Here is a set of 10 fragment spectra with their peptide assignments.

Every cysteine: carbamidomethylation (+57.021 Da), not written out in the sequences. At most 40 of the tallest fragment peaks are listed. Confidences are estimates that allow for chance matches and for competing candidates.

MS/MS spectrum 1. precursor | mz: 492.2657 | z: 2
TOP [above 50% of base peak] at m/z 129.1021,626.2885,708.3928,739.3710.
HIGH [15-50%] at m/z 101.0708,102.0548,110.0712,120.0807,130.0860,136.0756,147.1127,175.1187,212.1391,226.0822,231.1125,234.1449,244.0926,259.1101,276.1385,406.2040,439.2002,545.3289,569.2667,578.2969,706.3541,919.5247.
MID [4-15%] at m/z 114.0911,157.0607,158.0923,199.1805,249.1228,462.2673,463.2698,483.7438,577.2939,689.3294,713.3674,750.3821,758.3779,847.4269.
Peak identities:
708.3928 y6+
129.1021 y1-H2O+
545.3289 y5+
147.1127 y1+
234.1449 y2+
136.0756 immonium Y
212.1391 b2-CH4SO+
276.1385 b2+
130.0860 y1-NH3+
439.2002 b3+
259.1101 b2-NH3+
750.3821 b6+
Candidate: M[Oxidation]KYPTLSK (confidence 99%)
Molecular formula: C44H74N10O13S
Calculated monoisotopic mass: 982.5158 Da

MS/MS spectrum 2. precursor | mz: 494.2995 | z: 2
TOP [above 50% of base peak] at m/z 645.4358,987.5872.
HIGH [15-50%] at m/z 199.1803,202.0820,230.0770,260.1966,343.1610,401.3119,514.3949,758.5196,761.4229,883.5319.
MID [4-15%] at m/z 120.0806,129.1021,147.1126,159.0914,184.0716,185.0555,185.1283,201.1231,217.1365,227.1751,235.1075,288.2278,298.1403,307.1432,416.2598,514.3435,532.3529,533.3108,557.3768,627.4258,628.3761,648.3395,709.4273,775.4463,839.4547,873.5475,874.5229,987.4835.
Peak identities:
987.5872 precursor+
199.1803 a2+
761.4229 y6+
147.1126 y1+
227.1751 b2+
307.1432 y2+
129.1021 y1-H2O+
648.3395 y5+
533.3108 y4+
Candidate: LILDILCK (confidence 98%)
Molecular formula: C45H82N10O12S
Calculated monoisotopic mass: 986.5834 Da

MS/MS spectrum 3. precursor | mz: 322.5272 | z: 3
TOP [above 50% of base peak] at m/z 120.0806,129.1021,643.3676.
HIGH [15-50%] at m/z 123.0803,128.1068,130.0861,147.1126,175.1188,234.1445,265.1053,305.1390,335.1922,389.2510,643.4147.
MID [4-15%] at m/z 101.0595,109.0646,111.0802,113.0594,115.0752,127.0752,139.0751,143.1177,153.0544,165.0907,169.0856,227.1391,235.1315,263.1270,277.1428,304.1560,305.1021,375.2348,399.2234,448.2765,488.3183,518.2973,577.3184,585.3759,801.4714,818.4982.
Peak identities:
120.0806 immonium F
129.1021 y1-H2O+
335.1922 y3+
147.1126 y1+
234.1445 y2+
389.2510 b3+
130.0861 y1-NH3+
109.0646 y2-NH3++
518.2973 b4+
818.4982 y7+
801.4714 y7-NH3+
448.2765 y4+
577.3184 y5+
Candidate: FKIELTSK (confidence 99%)
Molecular formula: C45H76N10O13
Calculated monoisotopic mass: 964.5593 Da

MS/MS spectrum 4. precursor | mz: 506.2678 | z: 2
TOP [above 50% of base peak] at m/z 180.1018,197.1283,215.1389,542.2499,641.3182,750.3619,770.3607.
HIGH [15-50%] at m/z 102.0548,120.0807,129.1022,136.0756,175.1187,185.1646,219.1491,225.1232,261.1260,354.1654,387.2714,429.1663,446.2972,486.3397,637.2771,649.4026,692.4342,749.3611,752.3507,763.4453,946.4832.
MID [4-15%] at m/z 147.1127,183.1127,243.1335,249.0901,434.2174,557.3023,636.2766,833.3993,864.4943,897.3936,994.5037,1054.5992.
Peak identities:
763.4453 y6+
175.1187 y1+
649.4026 y5+
387.2714 y3+
486.3397 y4+
136.0756 immonium Y
249.0901 b2+
864.4943 y7+
Candidate: M[Oxidation]TNYVVLR (confidence 99%)
Molecular formula: C44H74N12O13S
Calculated monoisotopic mass: 1010.5219 Da

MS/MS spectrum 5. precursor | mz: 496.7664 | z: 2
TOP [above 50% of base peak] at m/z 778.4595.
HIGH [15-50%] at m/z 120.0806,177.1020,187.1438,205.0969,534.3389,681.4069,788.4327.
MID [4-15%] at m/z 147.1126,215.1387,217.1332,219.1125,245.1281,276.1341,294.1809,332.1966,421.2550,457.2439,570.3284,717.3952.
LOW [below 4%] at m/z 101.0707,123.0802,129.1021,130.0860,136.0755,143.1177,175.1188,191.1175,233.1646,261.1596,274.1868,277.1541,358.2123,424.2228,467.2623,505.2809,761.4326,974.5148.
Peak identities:
177.1020 a2+
788.4327 y6+
120.0806 immonium F
205.0969 b2+
717.3952 y5+
294.1809 y2+
457.2439 y3+
570.3284 y4+
332.1966 int AFL
147.1126 y1+
276.1341 b3+
129.1021 y1-H2O+
424.2228 int FLY
136.0755 immonium Y
277.1541 y2-NH3+
130.0860 y1-NH3+
Candidate: GFAFLYFK (confidence 99%)
Molecular formula: C53H69N9O10
Calculated monoisotopic mass: 991.5167 Da

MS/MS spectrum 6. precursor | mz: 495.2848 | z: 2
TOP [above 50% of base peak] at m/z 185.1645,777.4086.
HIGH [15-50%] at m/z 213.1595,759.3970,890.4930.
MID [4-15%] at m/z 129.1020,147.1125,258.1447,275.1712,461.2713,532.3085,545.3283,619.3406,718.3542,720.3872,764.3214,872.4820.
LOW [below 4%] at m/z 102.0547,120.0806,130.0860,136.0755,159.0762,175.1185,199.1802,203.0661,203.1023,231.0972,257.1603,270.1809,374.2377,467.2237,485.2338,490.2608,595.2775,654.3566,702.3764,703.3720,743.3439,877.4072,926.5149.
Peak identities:
777.4086 y8+
185.1645 a2+
213.1595 b2+
890.4930 y9+
759.3970 y8-H2O+
619.3406 y6+
872.4820 y9-H2O+
720.3872 y7+
275.1712 y2+
129.1020 y1-H2O+
461.2713 y4+
147.1125 y1+
258.1447 y2-NH3+
532.3085 y5+
270.1809 b3+
374.2377 y3+
159.0762 int GT
130.0860 y1-NH3+
257.1603 y2-H2O+
702.3764 y7-H2O+
Candidate: VLGTSASVQK (confidence 99%)
Molecular formula: C42H76N12O15
Calculated monoisotopic mass: 988.5553 Da

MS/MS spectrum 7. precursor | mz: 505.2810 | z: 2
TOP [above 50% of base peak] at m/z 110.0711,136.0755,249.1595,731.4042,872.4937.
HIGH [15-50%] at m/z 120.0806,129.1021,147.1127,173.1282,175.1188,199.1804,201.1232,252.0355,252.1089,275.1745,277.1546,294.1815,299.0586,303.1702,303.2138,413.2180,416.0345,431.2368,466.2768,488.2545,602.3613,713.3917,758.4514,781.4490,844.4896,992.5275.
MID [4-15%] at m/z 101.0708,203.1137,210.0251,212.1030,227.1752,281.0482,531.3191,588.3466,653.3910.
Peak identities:
110.0711 immonium H
872.4937 y9+
758.4514 y8+
175.1188 y1+
252.1089 b2+
588.3466 y6+
Candidate: HNGLSIVGGR (confidence 90%)
Molecular formula: C42H72N16O13
Calculated monoisotopic mass: 1008.5465 Da

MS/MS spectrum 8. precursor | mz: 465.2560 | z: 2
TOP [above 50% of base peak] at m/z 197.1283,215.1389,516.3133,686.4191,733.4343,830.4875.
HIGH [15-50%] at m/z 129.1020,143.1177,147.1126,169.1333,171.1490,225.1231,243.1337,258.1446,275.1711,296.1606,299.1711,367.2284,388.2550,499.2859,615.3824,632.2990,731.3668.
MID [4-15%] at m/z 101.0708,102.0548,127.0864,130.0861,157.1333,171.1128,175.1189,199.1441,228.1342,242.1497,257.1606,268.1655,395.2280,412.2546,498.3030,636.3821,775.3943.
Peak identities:
731.3668 y6+
171.1490 a2+
632.2990 y5+
199.1441 b2+
395.2280 b4-NH3+
175.1189 y1+
412.2546 b4+
Candidate: VVVNLDDR (confidence 85%); else none of these (confidence 15%)
Molecular formula: C39H68N12O14
Calculated monoisotopic mass: 928.4978 Da

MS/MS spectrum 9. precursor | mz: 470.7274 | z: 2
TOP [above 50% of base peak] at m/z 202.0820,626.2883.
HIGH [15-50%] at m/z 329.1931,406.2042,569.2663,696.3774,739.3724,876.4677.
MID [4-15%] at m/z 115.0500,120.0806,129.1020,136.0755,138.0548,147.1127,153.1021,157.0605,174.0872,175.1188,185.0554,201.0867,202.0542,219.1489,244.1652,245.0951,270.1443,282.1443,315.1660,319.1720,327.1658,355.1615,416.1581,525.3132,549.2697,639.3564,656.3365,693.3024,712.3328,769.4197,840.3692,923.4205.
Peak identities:
626.2883 y6+
202.0820 b2+
739.3724 y7+
406.2042 y4+
569.2663 y5+
355.1615 b4-NH3+
175.1188 y1+
136.0755 immonium Y
174.0872 a2+
185.0554 b2-NH3+
319.1720 y3+
315.1660 b3+
Candidate: SNLGYSGSR (confidence 99%)
Molecular formula: C38H61N13O15
Calculated monoisotopic mass: 939.4410 Da

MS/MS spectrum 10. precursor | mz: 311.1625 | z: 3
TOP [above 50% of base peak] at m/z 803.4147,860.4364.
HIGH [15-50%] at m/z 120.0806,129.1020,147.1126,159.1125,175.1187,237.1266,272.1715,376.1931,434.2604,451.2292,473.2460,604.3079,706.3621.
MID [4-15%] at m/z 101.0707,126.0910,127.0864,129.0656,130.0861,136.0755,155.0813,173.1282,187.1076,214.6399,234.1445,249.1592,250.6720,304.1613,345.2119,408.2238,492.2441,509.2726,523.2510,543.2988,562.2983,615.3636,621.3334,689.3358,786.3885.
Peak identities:
803.4147 y6+
860.4364 y7+
706.3621 y5+
272.1715 y2+
175.1187 y1+
136.0755 immonium Y
129.0656 b2+
101.0707 a2+
214.6399 y3++
127.0864 int GP-CO
689.3358 y5-NH3+
543.2988 y4+
786.3885 y6-NH3+
155.0813 int GP
Candidate: AGPYDRPR (confidence 99%)
Molecular formula: C40H62N14O12
Calculated monoisotopic mass: 930.4672 Da

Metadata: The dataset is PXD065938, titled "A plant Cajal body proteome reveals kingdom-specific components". Sampled organism(s): Nicotiana benthamiana. Proteins were cut into peptides with trypsin. The peak lists were processed by MaxQuant, which moves fragments of known charge to their 1+ m/z.